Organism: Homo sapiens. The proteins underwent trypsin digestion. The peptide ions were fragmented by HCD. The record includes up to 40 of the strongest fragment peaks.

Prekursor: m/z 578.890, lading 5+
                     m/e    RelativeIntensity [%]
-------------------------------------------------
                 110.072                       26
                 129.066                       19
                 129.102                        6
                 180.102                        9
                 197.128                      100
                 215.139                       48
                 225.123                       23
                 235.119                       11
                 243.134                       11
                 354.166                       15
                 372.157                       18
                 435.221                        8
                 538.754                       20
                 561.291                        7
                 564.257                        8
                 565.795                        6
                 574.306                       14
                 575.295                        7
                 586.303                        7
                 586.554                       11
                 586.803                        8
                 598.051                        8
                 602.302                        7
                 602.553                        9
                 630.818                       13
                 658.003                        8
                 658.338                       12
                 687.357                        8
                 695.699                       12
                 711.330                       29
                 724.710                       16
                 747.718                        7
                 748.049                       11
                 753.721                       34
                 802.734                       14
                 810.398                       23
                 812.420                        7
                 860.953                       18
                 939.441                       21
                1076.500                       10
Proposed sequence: EIEIM(+15.99)SSLNHPHIIAIHEVFENSSK - 0.90
Modifications: oxidation on M5
Bonds covered: 16 of 24
Organism: Homo sapiens
Observed mass: 2889.414 Da
Stretches of unproven order: E1-I2, E3-I4, N9-H10, H12-I13, A15-I16, N22-K25
Fragment assignments:
* 435.221 = y4+
* 564.257 = y5+
* 711.330 = y6+
* 810.398 = y7+
* 939.441 = y8+
* 1076.500 = y9+
* 538.754 = y9++
* 630.818 = y11++
* 687.357 = y12++
* 812.420 = y14++
* 860.953 = y15++
* 574.306 = y15+++
* 658.003 = y17+++
* 695.699 = y18+++
* 724.710 = y19+++
* 753.721 = y20+++
* 802.734 = y21+++
* 243.134 = b2+
* 129.102 = y1-H2O+
* 225.123 = b2-H2O+
* 354.166 = b3-H2O+
* 215.139 = a2+
* 575.295 = p-H2O^5
* 235.119 = int(HP)
* 110.072 = immonium H
* 658.338 = y17+++ iso1